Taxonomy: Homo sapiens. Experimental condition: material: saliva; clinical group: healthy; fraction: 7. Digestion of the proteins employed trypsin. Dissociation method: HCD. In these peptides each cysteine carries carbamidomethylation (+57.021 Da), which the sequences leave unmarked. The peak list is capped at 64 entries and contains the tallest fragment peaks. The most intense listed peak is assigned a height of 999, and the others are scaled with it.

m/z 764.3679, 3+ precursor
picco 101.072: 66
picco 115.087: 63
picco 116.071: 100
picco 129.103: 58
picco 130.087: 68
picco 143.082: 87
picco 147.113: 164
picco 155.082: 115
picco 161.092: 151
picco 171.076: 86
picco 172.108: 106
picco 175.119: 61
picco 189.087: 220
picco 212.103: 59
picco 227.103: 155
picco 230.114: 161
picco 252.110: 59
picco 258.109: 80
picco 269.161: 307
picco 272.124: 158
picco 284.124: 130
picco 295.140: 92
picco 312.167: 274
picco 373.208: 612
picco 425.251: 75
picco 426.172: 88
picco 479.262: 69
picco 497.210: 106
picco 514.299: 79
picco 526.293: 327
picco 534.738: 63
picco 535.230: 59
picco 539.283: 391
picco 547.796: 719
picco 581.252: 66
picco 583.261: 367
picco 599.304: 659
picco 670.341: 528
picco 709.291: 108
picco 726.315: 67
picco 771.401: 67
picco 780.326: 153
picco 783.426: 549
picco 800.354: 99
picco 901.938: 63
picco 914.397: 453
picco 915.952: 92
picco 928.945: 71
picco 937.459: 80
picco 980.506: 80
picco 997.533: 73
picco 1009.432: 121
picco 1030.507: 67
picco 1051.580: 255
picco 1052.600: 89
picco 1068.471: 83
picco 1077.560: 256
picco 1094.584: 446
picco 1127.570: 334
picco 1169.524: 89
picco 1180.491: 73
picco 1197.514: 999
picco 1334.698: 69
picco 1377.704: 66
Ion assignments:
y1 147.113
y3 373.208
y5 599.304
y6 670.341
y7 783.426
y9 997.533
y10 1094.584
y10++ 547.796
y13 1377.704
y17++ 901.938
y18++ 937.459
b2 189.087
b8 800.354
b9 914.397
b11 1068.471
b11++ 534.738
b12 1197.514
y1-H2O 129.103
y1-NH3 130.087
y9-NH3 980.506
y10-NH3 1077.560
y10-NH3++ 539.283
y18-NH3++ 928.945
b2-H2O 171.076
b3-H2O 272.124
b12-NH3 1180.491
a2 161.092
a12 1169.524
internal PG 155.082
internal NP 212.103
internal EP 227.103
internal TQ 230.114
internal HN 252.110
internal PGE 284.124
internal PGR(cit) 312.167
internal PGR(cit)L 425.251
internal SSHN 426.172
imm Q 101.072
Proposed peptide: STTQASSHNPGEPGR(cit)LAPEPEK (prob. 99%)
PTMs: citrullination on R15
Theoretical neutral mass: 2290.0826 Da
Error: -0.3 ppm
Explained intensity: 72%
Protein match: Specifically androgen-regulated gene protein (SARG, Q9BW04)
Protein's organism: Homo sapiens
Observed mass: 2290.082 Da